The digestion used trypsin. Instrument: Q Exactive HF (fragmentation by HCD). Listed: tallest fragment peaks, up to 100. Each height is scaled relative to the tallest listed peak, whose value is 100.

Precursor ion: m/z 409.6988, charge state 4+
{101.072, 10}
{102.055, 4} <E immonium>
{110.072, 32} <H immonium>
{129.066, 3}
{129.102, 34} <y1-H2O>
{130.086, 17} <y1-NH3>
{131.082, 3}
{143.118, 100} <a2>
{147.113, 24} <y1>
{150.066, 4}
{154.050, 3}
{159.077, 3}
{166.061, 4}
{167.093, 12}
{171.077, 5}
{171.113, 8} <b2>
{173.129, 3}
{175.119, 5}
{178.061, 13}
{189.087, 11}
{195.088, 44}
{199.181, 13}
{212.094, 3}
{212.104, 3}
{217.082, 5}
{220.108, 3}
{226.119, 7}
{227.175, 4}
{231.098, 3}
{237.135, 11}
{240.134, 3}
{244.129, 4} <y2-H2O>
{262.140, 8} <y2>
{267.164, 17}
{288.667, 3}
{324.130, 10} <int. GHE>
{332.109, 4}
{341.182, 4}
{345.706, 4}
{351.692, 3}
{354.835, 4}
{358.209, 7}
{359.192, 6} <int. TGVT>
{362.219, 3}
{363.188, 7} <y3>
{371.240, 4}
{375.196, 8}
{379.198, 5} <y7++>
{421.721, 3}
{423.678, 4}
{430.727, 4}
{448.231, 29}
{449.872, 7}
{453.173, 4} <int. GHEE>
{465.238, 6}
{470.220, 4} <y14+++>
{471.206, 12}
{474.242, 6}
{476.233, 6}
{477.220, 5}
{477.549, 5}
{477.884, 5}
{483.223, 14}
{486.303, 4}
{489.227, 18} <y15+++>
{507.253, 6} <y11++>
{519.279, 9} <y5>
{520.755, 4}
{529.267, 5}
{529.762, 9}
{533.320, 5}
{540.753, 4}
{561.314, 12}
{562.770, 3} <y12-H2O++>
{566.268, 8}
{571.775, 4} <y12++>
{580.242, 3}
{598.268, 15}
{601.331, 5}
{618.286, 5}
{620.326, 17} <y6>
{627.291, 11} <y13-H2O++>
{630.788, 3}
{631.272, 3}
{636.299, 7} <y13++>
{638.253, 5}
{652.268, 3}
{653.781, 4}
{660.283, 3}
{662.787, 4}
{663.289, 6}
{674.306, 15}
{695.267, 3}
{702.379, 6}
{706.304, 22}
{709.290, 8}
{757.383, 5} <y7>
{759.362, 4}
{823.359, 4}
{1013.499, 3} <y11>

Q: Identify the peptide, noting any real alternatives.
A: GIGHEEGGAAHTGVTDK (0.99)

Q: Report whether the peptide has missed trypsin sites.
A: It has none.

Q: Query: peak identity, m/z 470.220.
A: m/z 470.220 is due to y14+++, that is, the last 14 residues (HEEGGAAHTGVTDK), charge 3+.

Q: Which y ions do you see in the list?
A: y1, y2, y3, y5, y6, y7, y11, y12, y13, y14 and y15.

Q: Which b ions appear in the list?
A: b2.